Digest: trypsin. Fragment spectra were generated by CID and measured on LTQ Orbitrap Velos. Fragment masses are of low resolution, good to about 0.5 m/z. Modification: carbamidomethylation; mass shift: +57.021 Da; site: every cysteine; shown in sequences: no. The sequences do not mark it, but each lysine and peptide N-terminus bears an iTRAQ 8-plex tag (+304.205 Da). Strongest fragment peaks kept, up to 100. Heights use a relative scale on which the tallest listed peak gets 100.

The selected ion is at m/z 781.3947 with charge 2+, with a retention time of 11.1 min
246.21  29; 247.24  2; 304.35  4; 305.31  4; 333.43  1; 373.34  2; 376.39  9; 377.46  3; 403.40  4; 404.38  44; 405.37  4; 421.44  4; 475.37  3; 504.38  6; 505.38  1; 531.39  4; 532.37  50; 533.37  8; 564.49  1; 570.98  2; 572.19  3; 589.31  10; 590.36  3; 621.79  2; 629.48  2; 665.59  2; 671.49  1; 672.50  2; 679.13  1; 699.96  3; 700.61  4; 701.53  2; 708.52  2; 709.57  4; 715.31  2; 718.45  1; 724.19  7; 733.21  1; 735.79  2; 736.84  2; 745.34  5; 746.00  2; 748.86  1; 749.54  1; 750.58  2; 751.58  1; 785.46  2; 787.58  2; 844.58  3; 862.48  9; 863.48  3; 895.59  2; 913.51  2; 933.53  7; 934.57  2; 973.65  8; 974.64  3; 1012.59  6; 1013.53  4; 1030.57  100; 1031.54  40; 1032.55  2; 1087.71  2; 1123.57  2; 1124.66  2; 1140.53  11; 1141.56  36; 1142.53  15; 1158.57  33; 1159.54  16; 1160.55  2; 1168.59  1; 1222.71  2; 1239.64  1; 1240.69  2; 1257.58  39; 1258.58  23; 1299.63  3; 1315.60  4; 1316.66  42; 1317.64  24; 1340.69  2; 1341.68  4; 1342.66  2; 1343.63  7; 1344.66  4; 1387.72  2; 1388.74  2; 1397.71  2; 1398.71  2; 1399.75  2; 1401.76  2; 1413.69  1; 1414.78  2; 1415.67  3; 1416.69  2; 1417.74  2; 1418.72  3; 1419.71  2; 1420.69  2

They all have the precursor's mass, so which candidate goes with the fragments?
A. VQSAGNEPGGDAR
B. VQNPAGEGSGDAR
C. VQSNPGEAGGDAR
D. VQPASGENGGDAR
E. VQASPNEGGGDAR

Option D: VQPASGENGGDAR. A count of matched b and y ions gives 11 for A, 8 for B, 10 for C, 18 for D and 10 for E.

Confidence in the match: very strong, 99%
Assigned peaks: [(1030.57, "y11+"), (532.37, "b2+"), (404.38, "b1+"), (1316.66, "b11+"), (1031.54, "y11+ 13C"), (1141.56, "y12-NH3+"), (1158.57, "y12+"), (246.21, "y2+"), (1317.64, "b11+ 13C"), (1159.54, "y12+ 13C"), (1142.53, "y12-NH3+ 13C"), (1140.53, "y12-H2O+"), (589.31, "y6+"), (862.48, "y9+"), (376.39, "a1+"), (533.37, "b2+ 13C"), (973.65, "b7+"), (933.53, "y10+"), (504.38, "a2+"), (1012.59, "y11-H2O+"), (405.37, "b1+ 13C"), (700.61, "b4+"), (1299.63, "b11-NH3+"), (974.64, "b7+ 13C"), (844.58, "b6+"), (863.48, "y9+ 13C"), (475.37, "y5+"), (590.36, "y6+ 13C"), (701.53, "b4+ 13C"), (672.50, "a4+"), (629.48, "b3+"), (934.57, "y10+ 13C"), (1387.72, "b12+")]